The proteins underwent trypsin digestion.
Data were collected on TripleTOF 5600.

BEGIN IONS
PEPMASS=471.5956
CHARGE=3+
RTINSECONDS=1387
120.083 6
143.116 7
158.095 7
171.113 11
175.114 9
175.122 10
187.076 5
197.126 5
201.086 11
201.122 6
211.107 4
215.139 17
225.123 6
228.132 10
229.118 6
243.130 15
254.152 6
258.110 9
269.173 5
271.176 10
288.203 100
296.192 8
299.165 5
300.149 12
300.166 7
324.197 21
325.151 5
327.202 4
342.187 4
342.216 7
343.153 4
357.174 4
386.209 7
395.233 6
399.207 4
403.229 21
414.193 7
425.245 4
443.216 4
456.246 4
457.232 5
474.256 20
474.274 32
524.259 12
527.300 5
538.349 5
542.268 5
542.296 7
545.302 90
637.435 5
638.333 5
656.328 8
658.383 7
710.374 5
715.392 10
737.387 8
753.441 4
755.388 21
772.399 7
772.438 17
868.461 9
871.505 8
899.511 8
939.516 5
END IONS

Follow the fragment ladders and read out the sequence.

The precursor at m/z 471.5956, charge 3+, has a neutral mass of 1411.765 Da.

y series | from C-terminus | start H2O + H+ (19.018):
y1 175.122: +156.104 = R
y2 288.203: +113.081 = L/I
y3 403.229: +115.026 = D
y4 474.274: +71.045 = A
y5 545.302: +71.028 = A
y6 658.383: +113.081 = L/I
y? 772.438: +114.055 = maybe N, or G + G
y? 871.505: +99.067 = V
MH+ exceeds the last y ion by 541.27, corresponding to a gap, not read here

Series: b; read from: N-terminus; start: a proton (1.007):
b2 243.130: +242.123 = a gap that could be E + L/I, or K + N
b? 755.388: +512.258 = a gap, not read here
b? 868.461: +113.073 = L/I
b? 939.516: +71.055 = A

From b 243.130, y 871.505 and the neutral mass: 299.14 = a gap that could be L/I + W

Putting the steps together: [242.123 Da][299.14 Da]V[114.055 Da]LAADLR. This is not a full sequence. L = Leu or Ile.

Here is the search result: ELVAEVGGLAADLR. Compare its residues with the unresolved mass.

242.123: EL, 242.127 by calculation
299.14: VAE, 299.148 by calculation
114.055: GG, 114.043 by calculation
Its calculated mass is 1411.767 Da, and the precursor gives 1411.765.

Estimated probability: 99%
Fragment matches:
- int(VA-28), 143.116
- y1-17, 158.095
- int(VA), 171.113
- y1, 175.122
- int(AE), 201.086
- int(EV-28), 201.122
- int(EV-18), 211.107
- a2, 215.139
- b2-18, 225.123
- int(GGL), 228.132
- int(EV), 229.118
- b2, 243.130
- int(AAD), 258.110
- y2-17, 271.176
- y2, 288.203
- b3-18, 324.197
- int(VGGL), 327.202
- int(AEVG), 357.174
- y3-17, 386.209
- b4-18, 395.233
- y3, 403.229
- y4-17, 457.232
- y4, 474.274
- y5-18, 527.300
- y5, 545.302
- y6, 658.383
- b8-18, 737.387
- b8, 755.388
- y8, 772.438
- b9, 868.461
- y9, 871.505
- b10, 939.516